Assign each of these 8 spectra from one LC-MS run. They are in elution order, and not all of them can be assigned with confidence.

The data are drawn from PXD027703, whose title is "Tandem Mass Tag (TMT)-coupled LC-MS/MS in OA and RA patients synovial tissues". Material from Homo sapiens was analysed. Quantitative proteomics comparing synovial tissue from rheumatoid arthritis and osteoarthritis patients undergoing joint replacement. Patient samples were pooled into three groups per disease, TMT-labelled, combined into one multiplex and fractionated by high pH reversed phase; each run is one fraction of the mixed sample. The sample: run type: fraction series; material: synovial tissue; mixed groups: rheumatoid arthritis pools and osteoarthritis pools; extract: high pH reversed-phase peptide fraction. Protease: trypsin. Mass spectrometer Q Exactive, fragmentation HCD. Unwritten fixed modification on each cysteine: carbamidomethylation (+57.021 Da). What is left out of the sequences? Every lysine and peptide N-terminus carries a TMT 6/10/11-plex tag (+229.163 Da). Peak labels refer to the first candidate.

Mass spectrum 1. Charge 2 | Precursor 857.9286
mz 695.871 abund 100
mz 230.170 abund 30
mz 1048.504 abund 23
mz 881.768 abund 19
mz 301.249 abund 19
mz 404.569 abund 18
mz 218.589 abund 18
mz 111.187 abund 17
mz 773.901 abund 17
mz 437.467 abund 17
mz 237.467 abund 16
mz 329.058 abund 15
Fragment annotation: no assignments
Putative peptide: unassigned

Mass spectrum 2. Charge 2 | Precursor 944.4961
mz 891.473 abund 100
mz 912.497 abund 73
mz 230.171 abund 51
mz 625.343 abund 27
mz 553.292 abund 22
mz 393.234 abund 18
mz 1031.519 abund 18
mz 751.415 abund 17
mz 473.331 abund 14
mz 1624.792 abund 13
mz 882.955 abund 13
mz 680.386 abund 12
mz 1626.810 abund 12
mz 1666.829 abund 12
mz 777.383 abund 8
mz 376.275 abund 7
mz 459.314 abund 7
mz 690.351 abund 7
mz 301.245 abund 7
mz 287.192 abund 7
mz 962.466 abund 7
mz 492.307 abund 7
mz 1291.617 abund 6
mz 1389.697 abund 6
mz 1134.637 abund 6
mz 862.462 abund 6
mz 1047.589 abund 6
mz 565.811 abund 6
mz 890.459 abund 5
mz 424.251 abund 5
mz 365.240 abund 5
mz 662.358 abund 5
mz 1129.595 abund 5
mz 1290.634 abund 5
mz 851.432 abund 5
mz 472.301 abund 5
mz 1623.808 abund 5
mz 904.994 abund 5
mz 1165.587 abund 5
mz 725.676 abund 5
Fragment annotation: prec-CH4SO^2 at 912.497, cleaved tag at 230.171, b3 at 553.292, b5 at 777.383, y1 at 376.275, y2-CH4SO at 459.314, b4 at 690.351, b1 at 287.192, y8-CH4SO at 1134.637, b6 at 890.459, b2 at 424.251, a4 at 662.358, b8 at 1165.587
Putative peptide: GHEHSIQFAEM[Oxidation]K
ID confidence: 90%
Mods: oxidation on M11
Molecular formula: C77[13C]8H132N20[15N]2O24S
Calculated monoisotopic mass: 1886.9715 Da
Protein: Tenascin (TNC, P24821)
Location: 2174-2185
Residues the ladder does not order: Q7-F8, A9-M11

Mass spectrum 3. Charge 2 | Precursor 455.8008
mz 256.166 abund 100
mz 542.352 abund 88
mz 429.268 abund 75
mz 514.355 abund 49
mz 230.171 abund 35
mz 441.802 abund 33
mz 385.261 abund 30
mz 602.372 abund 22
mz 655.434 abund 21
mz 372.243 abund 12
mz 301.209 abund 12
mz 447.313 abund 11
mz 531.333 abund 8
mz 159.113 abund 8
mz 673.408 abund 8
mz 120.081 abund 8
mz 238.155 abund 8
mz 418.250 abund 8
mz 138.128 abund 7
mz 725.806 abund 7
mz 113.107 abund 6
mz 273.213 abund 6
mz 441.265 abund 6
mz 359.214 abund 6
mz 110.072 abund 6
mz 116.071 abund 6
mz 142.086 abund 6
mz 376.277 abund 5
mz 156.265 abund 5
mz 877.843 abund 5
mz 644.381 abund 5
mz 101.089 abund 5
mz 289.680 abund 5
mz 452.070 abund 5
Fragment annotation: no assignments
Putative peptide: no confident match

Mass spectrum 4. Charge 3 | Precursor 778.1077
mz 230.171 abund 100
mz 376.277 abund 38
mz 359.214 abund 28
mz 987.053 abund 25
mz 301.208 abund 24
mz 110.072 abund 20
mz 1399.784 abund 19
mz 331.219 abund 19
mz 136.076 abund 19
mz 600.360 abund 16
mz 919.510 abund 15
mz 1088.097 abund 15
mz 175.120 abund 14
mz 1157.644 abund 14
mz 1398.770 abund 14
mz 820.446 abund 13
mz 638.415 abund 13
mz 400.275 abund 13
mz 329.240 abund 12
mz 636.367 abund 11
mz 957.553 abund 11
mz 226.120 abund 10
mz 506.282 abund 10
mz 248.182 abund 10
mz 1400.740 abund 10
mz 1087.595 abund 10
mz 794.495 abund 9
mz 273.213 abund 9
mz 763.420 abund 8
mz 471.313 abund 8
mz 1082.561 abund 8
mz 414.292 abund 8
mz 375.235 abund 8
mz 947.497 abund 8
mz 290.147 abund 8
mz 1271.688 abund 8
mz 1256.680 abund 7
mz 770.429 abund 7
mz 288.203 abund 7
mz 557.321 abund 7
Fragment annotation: no assignments
Putative peptide: no confident match

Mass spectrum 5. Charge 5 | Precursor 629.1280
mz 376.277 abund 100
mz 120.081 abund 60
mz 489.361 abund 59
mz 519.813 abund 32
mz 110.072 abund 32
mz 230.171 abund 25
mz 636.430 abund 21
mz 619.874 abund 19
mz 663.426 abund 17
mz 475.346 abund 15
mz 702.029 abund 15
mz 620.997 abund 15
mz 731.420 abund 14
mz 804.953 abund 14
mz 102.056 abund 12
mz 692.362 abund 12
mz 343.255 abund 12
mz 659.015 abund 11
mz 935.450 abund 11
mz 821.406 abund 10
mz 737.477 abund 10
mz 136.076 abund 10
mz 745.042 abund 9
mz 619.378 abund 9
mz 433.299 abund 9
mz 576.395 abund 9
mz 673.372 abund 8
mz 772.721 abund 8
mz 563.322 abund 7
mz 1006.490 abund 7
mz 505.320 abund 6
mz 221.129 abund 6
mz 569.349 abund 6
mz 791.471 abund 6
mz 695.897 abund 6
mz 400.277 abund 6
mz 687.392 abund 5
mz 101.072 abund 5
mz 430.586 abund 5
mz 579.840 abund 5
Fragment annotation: no assignments
Putative peptide: unknown

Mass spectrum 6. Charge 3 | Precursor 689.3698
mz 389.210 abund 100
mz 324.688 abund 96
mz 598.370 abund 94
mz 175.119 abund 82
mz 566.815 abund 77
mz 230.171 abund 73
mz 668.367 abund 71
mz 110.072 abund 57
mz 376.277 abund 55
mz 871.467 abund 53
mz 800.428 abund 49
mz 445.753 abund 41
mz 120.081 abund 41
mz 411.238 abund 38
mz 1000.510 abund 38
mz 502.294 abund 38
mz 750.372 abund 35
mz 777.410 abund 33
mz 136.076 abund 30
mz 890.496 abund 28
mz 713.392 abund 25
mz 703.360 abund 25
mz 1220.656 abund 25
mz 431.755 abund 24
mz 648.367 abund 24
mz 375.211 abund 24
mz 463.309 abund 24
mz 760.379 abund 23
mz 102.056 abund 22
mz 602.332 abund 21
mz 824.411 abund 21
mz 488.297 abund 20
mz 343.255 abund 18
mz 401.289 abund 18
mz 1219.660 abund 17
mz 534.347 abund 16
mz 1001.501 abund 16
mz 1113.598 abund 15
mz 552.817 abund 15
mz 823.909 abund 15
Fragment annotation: no assignments
Putative peptide: unknown

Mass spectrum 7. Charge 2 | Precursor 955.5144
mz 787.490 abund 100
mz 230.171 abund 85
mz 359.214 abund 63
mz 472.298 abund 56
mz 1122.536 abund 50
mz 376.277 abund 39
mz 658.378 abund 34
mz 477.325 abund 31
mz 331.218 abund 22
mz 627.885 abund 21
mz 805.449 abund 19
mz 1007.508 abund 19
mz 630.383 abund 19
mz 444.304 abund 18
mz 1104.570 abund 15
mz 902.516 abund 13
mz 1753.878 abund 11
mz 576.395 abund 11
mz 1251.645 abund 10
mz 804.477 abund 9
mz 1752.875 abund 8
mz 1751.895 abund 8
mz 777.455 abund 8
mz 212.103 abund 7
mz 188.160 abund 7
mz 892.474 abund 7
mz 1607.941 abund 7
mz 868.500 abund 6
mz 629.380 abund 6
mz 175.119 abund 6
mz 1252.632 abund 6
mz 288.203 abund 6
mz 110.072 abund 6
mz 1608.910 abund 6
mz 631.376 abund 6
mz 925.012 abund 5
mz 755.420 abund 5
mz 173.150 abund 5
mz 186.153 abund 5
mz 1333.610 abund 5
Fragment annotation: no assignments
Putative peptide: no peptide assigned

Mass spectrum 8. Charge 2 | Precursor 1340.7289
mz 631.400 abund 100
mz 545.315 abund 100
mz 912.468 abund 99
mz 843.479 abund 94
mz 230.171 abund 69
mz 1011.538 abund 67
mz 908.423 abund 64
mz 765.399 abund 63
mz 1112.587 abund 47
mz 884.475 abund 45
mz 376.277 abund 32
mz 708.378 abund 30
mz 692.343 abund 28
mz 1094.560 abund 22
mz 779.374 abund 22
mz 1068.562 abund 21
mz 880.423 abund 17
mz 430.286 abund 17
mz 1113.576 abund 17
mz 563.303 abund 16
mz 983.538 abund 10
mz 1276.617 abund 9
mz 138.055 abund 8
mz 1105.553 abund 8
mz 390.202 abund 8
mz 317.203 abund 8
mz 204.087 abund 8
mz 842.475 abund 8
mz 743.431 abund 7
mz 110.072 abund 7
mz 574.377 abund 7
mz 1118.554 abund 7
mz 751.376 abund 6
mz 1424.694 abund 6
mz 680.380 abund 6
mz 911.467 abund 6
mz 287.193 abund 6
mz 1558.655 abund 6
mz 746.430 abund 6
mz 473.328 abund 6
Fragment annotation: no assignments
Putative peptide: not identified